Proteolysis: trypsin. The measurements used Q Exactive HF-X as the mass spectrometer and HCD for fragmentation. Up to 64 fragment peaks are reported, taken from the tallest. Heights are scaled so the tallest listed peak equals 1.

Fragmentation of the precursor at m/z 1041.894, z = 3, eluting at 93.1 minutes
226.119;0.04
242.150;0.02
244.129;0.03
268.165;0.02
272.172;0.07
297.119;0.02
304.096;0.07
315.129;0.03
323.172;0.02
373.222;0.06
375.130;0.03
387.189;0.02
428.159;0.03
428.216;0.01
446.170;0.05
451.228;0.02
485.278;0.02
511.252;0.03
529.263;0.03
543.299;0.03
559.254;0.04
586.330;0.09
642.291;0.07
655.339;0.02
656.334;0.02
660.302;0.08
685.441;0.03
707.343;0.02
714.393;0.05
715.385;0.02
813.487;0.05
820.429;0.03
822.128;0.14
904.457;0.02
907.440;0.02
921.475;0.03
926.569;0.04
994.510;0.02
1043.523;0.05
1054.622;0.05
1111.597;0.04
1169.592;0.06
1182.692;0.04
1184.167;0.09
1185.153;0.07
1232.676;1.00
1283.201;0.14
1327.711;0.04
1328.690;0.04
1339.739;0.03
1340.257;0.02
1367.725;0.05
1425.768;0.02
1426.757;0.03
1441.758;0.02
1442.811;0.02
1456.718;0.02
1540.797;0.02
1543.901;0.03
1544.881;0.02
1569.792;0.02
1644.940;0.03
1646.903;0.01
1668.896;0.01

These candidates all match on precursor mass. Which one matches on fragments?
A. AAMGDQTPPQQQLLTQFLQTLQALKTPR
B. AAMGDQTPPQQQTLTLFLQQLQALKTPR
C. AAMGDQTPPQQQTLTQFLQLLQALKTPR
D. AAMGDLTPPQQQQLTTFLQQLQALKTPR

D, namely AAMGDLTPPQQQQLTTFLQQLQALKTPR.

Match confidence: almost certain
Assigned peaks: y2 at 272.172, y3 at 373.222, y6 at 685.441, y7 at 813.487, y8 at 926.569, y9 at 1054.622, y10 at 1182.692, y13 at 1543.901, y14 at 1644.940, y20^2+ at 1184.167, y21^2+ at 1232.676, y22^2+ at 1283.201, y23^2+ at 1339.739, y25^2+ at 1425.768, b5 at 446.170, b6 at 559.254, b7 at 660.302, b26^2+ at 1426.757, b5-H2O at 428.159, b7-H2O at 642.291, b25-NH3^2+ at 1367.725, int. PQ at 226.119, int. QL at 242.150, int. MGD at 304.096, int. PPQ at 323.172, int. AMGD at 375.130, int. GDLT at 387.189, int. PPQQ at 451.228, int. PPQQQQ at 707.343